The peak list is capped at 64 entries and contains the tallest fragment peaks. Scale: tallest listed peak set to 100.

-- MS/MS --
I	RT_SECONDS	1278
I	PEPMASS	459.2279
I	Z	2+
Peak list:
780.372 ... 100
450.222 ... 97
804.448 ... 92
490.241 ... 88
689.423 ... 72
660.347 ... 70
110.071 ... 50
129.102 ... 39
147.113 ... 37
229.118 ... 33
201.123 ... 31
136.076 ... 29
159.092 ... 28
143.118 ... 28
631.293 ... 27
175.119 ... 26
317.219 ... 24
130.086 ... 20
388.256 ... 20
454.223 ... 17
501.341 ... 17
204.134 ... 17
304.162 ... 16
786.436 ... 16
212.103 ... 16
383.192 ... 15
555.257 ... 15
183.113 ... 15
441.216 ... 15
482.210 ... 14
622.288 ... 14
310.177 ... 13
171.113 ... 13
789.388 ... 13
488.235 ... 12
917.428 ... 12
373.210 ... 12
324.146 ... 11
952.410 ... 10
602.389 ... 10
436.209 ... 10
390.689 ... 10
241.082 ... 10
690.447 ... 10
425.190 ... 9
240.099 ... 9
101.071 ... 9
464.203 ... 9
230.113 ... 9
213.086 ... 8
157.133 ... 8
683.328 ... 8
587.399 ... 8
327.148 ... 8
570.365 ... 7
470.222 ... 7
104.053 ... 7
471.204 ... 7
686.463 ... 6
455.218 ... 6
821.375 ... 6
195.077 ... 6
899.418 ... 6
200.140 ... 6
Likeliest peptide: QEGIWER
Chance of being right: 99%
Elemental formula: C40H60N12O13
Theoretical neutral mass: 916.4403 Da
Precursor error: +1.1 ppm
Matched intensity: 27%
Bond coverage: 5 of 6
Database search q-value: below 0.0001
From protein: Peptidase M15B and M15C DD-carboxypeptidase VanY/endolysin (Celly_0615, F0RAQ7)
Organism: Cellulophaga lytica
Measured neutral mass: 916.441 Da
Order taken from the database: G3-I4
Ion assignments:
101.071 → a1
159.092 → Imm-W
175.119 → y1
230.113 → a2
240.099 → b2-H2O
241.082 → b2-NH3
304.162 → y2
450.222 → precursor-H2O^2
490.241 → y3
660.347 → y5
789.388 → y6
Probably co-isolated: IDSTLALGK [z=2] - y1 147.113, y2 204.134, b2 229.118, y3 317.219, y4 388.256, y5 501.341, y6 602.389, y7 689.423, y8 804.448

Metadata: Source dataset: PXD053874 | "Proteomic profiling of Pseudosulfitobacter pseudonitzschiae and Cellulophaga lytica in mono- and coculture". The study's record names Cellulophaga lytica and Pseudosulfitobacter pseudonitzschiae. Conditions of this sample: material: cells from agar colonies; medium: RMAR agar (1.2% agar). The digest was prepared with trypsin. MS/MS on Orbitrap Exploris 480, fragmentation by HCD.